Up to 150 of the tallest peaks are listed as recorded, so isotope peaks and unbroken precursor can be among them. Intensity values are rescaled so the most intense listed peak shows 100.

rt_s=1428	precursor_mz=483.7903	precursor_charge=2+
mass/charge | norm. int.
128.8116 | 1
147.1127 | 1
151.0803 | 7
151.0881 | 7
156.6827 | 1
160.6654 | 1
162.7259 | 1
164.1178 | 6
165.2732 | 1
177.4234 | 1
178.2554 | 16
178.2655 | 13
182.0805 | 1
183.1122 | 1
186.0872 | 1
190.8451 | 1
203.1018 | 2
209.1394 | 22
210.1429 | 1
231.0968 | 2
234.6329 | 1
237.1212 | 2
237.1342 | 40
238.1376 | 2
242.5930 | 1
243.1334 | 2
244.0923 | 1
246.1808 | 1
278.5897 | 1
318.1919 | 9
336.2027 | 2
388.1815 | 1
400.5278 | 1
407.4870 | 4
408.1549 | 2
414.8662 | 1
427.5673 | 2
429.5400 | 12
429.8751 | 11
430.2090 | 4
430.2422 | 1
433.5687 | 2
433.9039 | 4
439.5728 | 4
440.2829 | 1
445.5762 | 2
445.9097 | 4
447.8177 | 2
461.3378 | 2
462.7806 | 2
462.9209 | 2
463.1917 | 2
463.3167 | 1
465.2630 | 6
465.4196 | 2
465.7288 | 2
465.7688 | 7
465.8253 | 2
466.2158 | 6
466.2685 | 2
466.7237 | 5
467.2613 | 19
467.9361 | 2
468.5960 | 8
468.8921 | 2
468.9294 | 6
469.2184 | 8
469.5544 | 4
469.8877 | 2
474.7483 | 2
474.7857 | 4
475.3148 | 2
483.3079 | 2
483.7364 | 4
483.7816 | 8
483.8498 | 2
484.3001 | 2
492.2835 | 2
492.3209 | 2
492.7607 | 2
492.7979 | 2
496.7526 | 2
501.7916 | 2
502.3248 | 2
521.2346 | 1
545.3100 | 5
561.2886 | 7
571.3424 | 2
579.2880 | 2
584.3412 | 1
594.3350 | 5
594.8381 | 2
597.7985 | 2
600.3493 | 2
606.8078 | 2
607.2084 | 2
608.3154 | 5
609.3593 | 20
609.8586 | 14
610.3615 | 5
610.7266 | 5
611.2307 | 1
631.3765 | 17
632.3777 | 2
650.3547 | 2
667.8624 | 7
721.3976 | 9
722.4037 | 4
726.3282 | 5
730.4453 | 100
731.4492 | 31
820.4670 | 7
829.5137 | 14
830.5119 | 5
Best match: HVVGTNIVK
Assignment confidence: very high
Error: +0.2 ppm
Share of listed intensity explained: 44%
Cleavages seen: 6 of 8
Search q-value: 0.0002
Source protein: Nucleolar pre-ribosomal-associated protein 1 (URB1, O60287)
Observed mass: 965.566 Da
Interpreted peaks: 147.1127 y_1, 246.1808 y_2, 631.3765 y_6, 730.4453 y_7, 829.5137 y_8, 237.1342 b_2, 336.2027 b_3, 608.3154 b_6, 721.3976 b_7, 820.4670 b_8, 318.1919 b_3-H2O, 209.1394 a_2, 474.7857 precursor-H2O^2, 210.1429 a_2 iso1, 238.1376 b_2 iso1, 632.3777 y_6 iso1, 722.4037 b_7 iso1, 731.4492 y_7 iso1, 830.5119 y_8 iso1

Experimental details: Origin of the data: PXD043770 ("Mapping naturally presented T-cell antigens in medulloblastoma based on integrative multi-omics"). Material from Homo sapiens was analysed. The sample: material: brain tumor tissue; clinical group: medulloblastoma; extract: HLA class I immunoprecipitation (W6/32). Peptides analyzed as is, no protease digest. Fragmentation: CID; instrument: Orbitrap Fusion Lumos.